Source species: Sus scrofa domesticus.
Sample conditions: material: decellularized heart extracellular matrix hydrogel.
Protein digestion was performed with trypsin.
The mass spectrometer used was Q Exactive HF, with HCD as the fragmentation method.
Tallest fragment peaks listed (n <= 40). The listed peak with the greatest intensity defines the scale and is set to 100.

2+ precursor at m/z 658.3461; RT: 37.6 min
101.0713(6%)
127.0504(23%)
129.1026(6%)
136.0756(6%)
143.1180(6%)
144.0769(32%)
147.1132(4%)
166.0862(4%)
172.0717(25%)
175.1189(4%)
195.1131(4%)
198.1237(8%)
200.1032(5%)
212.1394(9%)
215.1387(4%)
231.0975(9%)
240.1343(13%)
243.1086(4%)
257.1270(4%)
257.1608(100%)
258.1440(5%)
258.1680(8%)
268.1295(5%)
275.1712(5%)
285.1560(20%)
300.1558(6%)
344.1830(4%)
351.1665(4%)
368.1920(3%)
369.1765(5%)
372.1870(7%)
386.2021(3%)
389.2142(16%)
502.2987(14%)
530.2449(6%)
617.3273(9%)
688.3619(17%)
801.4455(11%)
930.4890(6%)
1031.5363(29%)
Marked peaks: 147.1132 [y1], 275.1712 [y2], 389.2142 [y3], 502.2987 [y4], 617.3273 [y5], 688.3619 [y6], 801.4455 [y7], 930.4890 [y8], 1031.5363 [y9], 172.0717 [b1], 285.1560 [b2], 386.2021 [b3], 129.1026 [y1-H2O], 258.1440 [y2-NH3], 372.1870 [y3-NH3], 268.1295 [b2-NH3], 368.1920 [b3-H2O], 369.1765 [b3-NH3], 144.0769 [a1], 257.1608 [a2], 215.1387 [internal-IT], 231.0975 [internal-TE], 243.1086 [internal-NQ], 300.1558 [internal-IAD], 344.1830 [internal-ITE], 101.0713 [immonium Q]
ID: [Carbamidomethyl]-NITEIADLNQK
Confidence in the match: fairly confident
Also possible: none in contention
Chemical formula: C55H94N16O21
Precursor mass error: -0.2 ppm
Matched intensity: 78%
Backbone bonds with an ion: 10 of 10
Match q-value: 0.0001
Neutral mass: 1314.678 Da
Stretches of unproven order: none